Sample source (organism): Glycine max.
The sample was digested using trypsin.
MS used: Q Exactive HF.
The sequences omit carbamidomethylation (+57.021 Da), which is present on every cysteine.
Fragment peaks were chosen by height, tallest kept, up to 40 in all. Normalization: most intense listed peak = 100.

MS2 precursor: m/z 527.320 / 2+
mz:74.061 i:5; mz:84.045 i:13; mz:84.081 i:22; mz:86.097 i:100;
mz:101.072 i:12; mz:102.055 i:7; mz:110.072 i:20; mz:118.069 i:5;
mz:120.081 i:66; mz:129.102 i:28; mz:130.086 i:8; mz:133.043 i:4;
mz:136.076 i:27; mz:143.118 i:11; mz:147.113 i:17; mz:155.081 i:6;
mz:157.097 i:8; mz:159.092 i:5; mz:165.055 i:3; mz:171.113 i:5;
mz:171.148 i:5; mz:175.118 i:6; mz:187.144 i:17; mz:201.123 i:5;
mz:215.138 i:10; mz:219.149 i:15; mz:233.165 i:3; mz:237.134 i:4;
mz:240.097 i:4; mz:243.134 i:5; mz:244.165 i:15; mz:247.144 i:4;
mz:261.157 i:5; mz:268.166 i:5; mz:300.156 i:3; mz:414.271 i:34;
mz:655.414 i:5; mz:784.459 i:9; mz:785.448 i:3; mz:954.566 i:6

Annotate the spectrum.
84.045 immonium E-H2O | 84.081 immonium K-NH3 | 86.097 immonium L/I | 101.072 immonium Q | 102.055 immonium E | 129.102 a2 | 130.086 y1-NH3 | 143.118 GL-CO internal | 147.113 y1 | 155.081 PG internal | 157.097 b2 | 171.113 GL internal | 215.138 LE-CO internal | 243.134 LE internal | 268.166 LPG internal | 300.156 GLE internal | 414.271 y4 | 655.414 y6 | 784.459 y7 | 954.566 y9

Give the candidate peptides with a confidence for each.
VGLEQLPGLK
ID confidence: confident

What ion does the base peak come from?
m/z 86.097 is identified as immonium L/I, representing the immonium ion of leucine or isoleucine.

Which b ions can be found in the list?
b2.

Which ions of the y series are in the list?
y1, y4, y6, y7 and y9.